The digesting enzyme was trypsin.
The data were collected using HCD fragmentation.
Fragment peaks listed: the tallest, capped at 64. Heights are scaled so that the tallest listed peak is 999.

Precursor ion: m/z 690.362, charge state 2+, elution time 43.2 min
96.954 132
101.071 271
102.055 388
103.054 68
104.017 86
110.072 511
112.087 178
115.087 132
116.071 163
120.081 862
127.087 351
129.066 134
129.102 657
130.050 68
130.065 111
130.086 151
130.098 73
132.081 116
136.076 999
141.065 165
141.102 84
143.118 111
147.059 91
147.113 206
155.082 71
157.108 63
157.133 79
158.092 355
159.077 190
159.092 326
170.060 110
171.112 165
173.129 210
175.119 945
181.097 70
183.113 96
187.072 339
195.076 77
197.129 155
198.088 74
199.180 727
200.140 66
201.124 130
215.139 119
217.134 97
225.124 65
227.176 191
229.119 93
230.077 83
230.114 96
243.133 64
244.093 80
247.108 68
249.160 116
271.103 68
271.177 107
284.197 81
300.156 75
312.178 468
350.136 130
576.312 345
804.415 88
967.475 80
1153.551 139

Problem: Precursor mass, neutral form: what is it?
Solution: It comes to 1378.709 Da, via (m/z − 1.00728) × 2.

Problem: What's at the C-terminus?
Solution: Arginine [R].

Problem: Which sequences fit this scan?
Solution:
1) LLGEYLDNSSIR: high, 99%

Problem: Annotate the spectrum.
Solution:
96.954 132 none
101.071 271 none
102.055 388 imm E
103.054 68 none
104.017 86 none
110.072 511 none
112.087 178 imm R-NH3
115.087 132 none
116.071 163 none
120.081 862 none
127.087 351 none
129.066 134 none
129.102 657 none
130.050 68 none
130.065 111 none
130.086 151 none
130.098 73 none
132.081 116 none
136.076 999 imm Y
141.065 165 none
141.102 84 none
143.118 111 none
147.059 91 none
147.113 206 none
155.082 71 none
157.108 63 y(1)-H2O
157.133 79 none
158.092 355 y(1)-NH3
159.077 190 none
159.092 326 none
170.060 110 none
171.112 165 none
173.129 210 none
175.119 945 y(1)
181.097 70 none
183.113 96 none
187.072 339 none
195.076 77 none
197.129 155 none
198.088 74 none
199.180 727 a(2)
200.140 66 none
201.124 130 none
215.139 119 none
217.134 97 none
225.124 65 none
227.176 191 b(2)
229.119 93 none
230.077 83 none
230.114 96 none
243.133 64 none
244.093 80 none
247.108 68 none
249.160 116 none
271.103 68 none
271.177 107 y(2)-NH3
284.197 81 b(3)
300.156 75 internal LGE
312.178 468 none
350.136 130 internal GEY
576.312 345 none
804.415 88 b(7)
967.475 80 y(8)
1153.551 139 y(10)

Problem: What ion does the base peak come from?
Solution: m/z 136.076, ion imm Y, the immonium ion of tyrosine.

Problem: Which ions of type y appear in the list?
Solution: y1, y8 and y10.

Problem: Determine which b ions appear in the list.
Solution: b2, b3 and b7.

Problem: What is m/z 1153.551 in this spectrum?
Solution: The ion y(10) accounts for m/z 1153.551: the last 10 residues (GEYLDNSSIR), charge 1+.